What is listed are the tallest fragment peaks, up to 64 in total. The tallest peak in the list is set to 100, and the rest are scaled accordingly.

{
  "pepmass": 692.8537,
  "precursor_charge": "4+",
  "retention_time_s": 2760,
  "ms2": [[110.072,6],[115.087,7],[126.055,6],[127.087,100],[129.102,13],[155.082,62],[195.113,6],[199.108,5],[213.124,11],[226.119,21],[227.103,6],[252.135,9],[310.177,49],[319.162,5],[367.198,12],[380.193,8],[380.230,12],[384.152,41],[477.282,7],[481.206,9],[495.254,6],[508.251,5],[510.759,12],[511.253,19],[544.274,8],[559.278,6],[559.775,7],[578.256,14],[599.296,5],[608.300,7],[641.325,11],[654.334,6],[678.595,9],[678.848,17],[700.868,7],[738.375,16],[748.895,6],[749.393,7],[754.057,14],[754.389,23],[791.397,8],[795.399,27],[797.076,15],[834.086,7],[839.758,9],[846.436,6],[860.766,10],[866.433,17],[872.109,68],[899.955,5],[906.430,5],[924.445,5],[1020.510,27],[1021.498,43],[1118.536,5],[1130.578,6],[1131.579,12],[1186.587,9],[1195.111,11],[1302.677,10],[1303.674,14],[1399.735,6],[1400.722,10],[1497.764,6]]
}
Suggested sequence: GPPQQGGNRPQGPPPPGKPQ[Deamidated]GPPPQGDK
Confidence: highly likely
PTMs: deamidation on Q20; Elemental formula: C120H186N38O38; Calculated mass: 2767.3790 Da; Mass error: +2.4 ppm; From protein: Basic salivary proline-rich protein 1 (PRB1, P04280); Order not shown by the fragments: G6-P10, G12-P13, P16-K18, P24-Q25, G26-K28
Peak identities:
  127.087 a2
  129.102 y1-H2O
  155.082 b2
  195.113 internal PP
  199.108 internal PQ[Deamidated]-CO
  226.119 internal PQ
  227.103 internal PQ[Deamidated]
  252.135 b3
  319.162 y3
  380.193 b4
  380.230 internal PPGK
  477.282 internal PPPGK
  495.254 b10++
  508.251 b5
  511.253 y10++
  544.274 y5
  559.278 b11++
  559.775 b11++ 13C
  641.325 y6
  654.334 y26++++
  678.595 y27++++
  678.848 y27++++ 13C
  700.868 y14++
  738.375 y7
  749.393 y15++
  754.389 y23+++
  795.399 y8
  797.076 y24+++
  839.758 y25+++
  872.109 y26+++
  906.430 y9-H2O
  924.445 y9
  1021.498 y10
  1131.579 y11-H2O
  1186.587 y24-NH3++
  1195.111 y24++
  1303.674 y13
  1400.722 y14
  1497.764 y15

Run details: The sample was sourced from Homo sapiens. Which fragmentation method? HCD.